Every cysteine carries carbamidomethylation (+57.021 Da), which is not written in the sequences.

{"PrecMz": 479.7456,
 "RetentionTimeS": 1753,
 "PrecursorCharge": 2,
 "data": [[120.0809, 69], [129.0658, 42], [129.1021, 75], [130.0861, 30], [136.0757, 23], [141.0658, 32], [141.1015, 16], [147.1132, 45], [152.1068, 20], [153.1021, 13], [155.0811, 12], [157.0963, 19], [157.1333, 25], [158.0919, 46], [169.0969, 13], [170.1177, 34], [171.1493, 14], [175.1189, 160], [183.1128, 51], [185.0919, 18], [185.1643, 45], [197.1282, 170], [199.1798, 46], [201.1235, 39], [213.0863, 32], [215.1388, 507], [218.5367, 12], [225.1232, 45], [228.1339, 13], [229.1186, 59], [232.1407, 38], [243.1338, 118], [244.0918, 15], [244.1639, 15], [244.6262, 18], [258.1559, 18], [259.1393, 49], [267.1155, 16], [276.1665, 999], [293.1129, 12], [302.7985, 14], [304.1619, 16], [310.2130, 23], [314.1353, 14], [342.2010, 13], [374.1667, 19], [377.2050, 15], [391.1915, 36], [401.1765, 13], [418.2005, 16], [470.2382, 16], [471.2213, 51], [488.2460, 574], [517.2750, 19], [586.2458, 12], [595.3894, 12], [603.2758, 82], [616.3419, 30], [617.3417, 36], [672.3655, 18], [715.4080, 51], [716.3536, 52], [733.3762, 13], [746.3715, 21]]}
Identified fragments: y1+ +R at 175.1189 | y2+ +T at 276.1665 | y3+ +D at 391.1915 | y4+ +P at 488.2460 | y4++ at 244.6262 | y5+ +D at 603.2758 | y6+ +I at 716.3536 | b2+ +EL at 243.1338 | y1-NH3+ at 158.0919 | y2-H2O+ at 258.1559 | y2-NH3+ at 259.1393 | y3-NH3+ at 374.1667 | y4-H2O+ at 470.2382 | y4-NH3+ at 471.2213 | y5-NH3+ at 586.2458 | b2-H2O+ at 225.1232 | a2+ at 215.1388 | internal-DP-CO at 185.0919 | internal-ID-CO at 201.1235 | internal-DP at 213.0863 | internal-ID at 229.1186 | internal-PDT at 314.1353 | internal-LID at 342.2010
Possible peptides:
* ELIDPDTR (secure)
Modified residues: none | Calculated mass: 957.4767 Da | Precursor mass error: -0.1 ppm | Intensity explained: 71% | Cleavages seen: 6 of 7 | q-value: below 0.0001 | Protein match: Magnesium and cobalt efflux protein CorC (corC, B4EV25) | Precursor neutral mass: 957.477 Da | Stretches of unproven order: E1-L2

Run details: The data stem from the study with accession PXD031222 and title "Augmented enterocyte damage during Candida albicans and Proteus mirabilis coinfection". Species listed for the study: Candida albicans and Proteus mirabilis HI4320. Recorded for this sample: strain: HI4320; medium: KBM cell culture medium; treatment: none (unconditioned medium); time: 5 h. Protein cleavage by trypsin. Analysis was carried out on Q Exactive HF.